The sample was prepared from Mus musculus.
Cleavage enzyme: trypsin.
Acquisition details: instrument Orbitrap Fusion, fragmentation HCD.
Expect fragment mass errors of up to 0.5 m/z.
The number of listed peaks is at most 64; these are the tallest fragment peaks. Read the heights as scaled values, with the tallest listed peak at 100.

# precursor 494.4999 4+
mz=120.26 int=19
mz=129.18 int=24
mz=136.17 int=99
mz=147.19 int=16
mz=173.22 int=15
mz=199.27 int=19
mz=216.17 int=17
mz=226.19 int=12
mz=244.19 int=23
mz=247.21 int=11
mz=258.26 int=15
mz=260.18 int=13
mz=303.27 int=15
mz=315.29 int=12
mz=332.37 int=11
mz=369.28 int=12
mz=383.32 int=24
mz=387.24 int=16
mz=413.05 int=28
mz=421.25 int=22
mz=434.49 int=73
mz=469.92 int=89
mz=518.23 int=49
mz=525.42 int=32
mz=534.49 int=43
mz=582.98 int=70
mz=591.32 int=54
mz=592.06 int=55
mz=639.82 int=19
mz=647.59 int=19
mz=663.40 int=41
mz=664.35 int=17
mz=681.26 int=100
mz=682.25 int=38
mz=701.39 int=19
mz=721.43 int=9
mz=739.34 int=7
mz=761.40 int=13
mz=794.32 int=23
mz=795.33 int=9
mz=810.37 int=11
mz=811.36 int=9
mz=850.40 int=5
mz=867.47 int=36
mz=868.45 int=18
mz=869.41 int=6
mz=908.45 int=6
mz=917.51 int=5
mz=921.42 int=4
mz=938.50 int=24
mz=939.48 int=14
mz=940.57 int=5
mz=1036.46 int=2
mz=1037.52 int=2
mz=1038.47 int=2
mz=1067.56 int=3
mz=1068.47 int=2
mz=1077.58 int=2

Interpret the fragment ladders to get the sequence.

The precursor appears at m/z 494.4999 with charge 4+; its neutral mass is 1973.970 Da.

With water plus a proton (19.018) as the starting point, the y ladder from the C-terminus reads:
y1 147.19: +128.17 = K/Q
y2 303.27: +156.08 = R
y ion 663.40: +360.13 = a gap that this step does not resolve
y ion 810.37: +146.97 = F
y ion 867.47: +57.10 = G
y ion 938.50: +71.03 = A
y ion 1067.56: +129.06 = E
Subtract the last y ion from the whole peptide (MH+): 907.42 = a gap that this step does not resolve

For the b series, read from the N-terminus and start from a proton (1.007):
b2 258.26: +257.25 = possibly A + W, or E + K/Q, or R + T
b3 387.24: +128.98 = E
b4 518.23: +130.99 = M
b5 681.26: +163.03 = Y
b6 794.32: +113.06 = L/I
b7 908.45: +114.13 = N
b8 1037.52: +129.07 = E

Combined: [257.25]EMYLNEAGF[360.13]R(K/Q). These steps give only the mass of each gap. L stands for leucine or isoleucine, which have the same mass.

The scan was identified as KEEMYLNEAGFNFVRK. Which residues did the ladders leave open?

- KE: calculated 257.138, observed 257.25
- NFV: calculated 360.180, observed 360.13
The whole peptide comes to 1973.967 Da, against 1973.970 measured.

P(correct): 0.99
Ion assignments: 681.26: b5 | 136.17: imm. Y | 469.92: y8++ | 434.49: y7++ | 591.32: y10++ | 518.23: b4 | 534.49: y9++ | 663.40: y5 | 682.25: b5 13C | 867.47: y7 | 938.50: y8 | 794.32: b6 | 868.45: y7 13C | 664.35: y5 13C | 147.19: y1 | 387.24: b3 | 303.27: y2 | 258.26: b2 | 939.48: y8 13C | 810.37: y6 | 332.37: y5++ or b5-H2O++ | 795.33: b6 13C | 908.45: b7 | 921.42: y8-NH3 | 1067.56: y9 | 1037.52: b8 | 1068.47: y9 13C | 1038.47: b8 13C